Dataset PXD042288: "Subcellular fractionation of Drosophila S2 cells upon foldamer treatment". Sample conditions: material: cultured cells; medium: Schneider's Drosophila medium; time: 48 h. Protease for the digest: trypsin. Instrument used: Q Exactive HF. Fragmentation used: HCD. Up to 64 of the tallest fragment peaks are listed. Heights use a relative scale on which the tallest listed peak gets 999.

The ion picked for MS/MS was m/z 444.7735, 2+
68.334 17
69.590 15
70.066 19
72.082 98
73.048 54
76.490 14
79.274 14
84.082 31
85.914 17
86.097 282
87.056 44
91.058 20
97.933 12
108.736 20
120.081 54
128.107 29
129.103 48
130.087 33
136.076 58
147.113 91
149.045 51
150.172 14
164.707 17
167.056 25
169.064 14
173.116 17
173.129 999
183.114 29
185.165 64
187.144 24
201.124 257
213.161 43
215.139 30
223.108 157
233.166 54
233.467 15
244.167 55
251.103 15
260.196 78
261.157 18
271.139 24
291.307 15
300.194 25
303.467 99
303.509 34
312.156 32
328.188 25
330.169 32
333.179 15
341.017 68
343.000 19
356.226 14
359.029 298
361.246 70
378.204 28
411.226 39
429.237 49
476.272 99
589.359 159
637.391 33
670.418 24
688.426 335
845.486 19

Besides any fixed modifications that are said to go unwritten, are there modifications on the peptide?
Modifications to report: none.

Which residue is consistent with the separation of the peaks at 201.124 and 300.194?
Difference 99.070, in line with valine (V) (residue mass 99.068).

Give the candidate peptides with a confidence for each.
SIVIDTLK
Confidence: almost certain
Lower-ranked matches: none close

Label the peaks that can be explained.
immonium V = 72.082 | immonium K-NH3 = 84.082 | immonium L/I = 86.097 | y1-H2O = 129.103 | y1-NH3 = 130.087 | y1 = 147.113 | a2 = 173.129 | b2-H2O = 183.114 | int. IV-CO = 185.165 | int. TL-CO = 187.144 | b2 = 201.124 | int. IV = 213.161 | int. TL = 215.139 | y2 = 260.196 | b3 = 300.194 | int. IDT-H2O = 312.156 | int. VID = 328.188 | int. IDT = 330.169 | y3 = 361.246 | int. VIDT = 429.237 | y4 = 476.272 | y5 = 589.359 | y6-H2O = 670.418 | y6 = 688.426

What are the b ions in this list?
b2 and b3.

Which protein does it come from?
26S proteasome non-ATPase regulatory subunit 2 (Rpn1, Q9VW54), residues 491 to 498.

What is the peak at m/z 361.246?
At m/z 361.246: y3, corresponding to the last 3 residues (TLK), charge 1+.

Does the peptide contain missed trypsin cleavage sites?
None.